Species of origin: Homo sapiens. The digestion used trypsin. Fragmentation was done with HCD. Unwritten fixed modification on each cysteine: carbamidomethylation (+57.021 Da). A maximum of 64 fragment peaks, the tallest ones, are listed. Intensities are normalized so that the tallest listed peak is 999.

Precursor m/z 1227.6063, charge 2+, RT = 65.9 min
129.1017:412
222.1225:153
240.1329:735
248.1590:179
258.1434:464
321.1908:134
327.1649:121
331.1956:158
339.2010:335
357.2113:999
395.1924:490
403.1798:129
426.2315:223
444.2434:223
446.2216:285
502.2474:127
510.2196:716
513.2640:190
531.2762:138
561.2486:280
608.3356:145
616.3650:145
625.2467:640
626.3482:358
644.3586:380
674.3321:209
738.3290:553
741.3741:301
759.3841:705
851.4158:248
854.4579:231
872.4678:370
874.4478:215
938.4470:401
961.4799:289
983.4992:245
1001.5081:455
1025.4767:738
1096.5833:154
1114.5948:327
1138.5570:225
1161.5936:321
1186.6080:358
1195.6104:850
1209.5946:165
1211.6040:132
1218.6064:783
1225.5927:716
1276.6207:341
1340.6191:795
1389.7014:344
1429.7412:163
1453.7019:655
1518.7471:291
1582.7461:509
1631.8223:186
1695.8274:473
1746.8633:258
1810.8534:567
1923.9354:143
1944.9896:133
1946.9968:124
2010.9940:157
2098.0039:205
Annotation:
248.1590,y(2)
395.1924,y(3)
510.2196,y(4)
625.2467,y(5)
738.3290,y(6)
851.4158,y(7)
938.4470,y(8)
1025.4767,y(9)
1138.5570,y(10)
1225.5927,y(11)
1340.6191,y(12)
1453.7019,y(13)
1582.7461,y(14)
1695.8274,y(15)
1810.8534,y(16)
1923.9354,y(17)
2098.0039,y(19)
258.1434,b(2)
357.2113,b(3)
444.2434,b(4)
531.2762,b(5)
644.3586,b(6)
759.3841,b(7)
872.4678,b(8)
1001.5081,b(9)
1114.5948,b(10)
1429.7412,b(13)
1944.9896,b(18)
129.1017,y(1)-18
331.1956,y(3)-64
446.2216,y(4)-64
561.2486,y(5)-64
674.3321,y(6)-64
874.4478,y(8)-64
961.4799,y(9)-64
1161.5936,y(11)-64
1276.6207,y(12)-64
1389.7014,y(13)-64
1518.7471,y(14)-64
1631.8223,y(15)-64
1746.8633,y(16)-64
240.1329,b(2)-18
339.2010,b(3)-18
426.2315,b(4)-18
513.2640,b(5)-18
626.3482,b(6)-18
741.3741,b(7)-18
854.4579,b(8)-18
983.4992,b(9)-18
1096.5833,b(10)-18
1211.6040,b(11)-18
616.3650,a(6)
1195.6104,precursor-64^2
1218.6064,precursor-18^2
403.1798,internal SSID
Candidate sequences:
1) EKVSSIDLEIDSLSSLLDDM[+15.9949]TK 0.99
Modifications: oxidation on M20 | Molecular formula: C103H176N24O42S | Monoisotopic mass: 2453.2095 Da | Mass error: -4.7 ppm | Cleavages seen: 19 of 21 | Source protein: Zyxin (ZYX, Q15942) | Location: 139-160 | Organism: Homo sapiens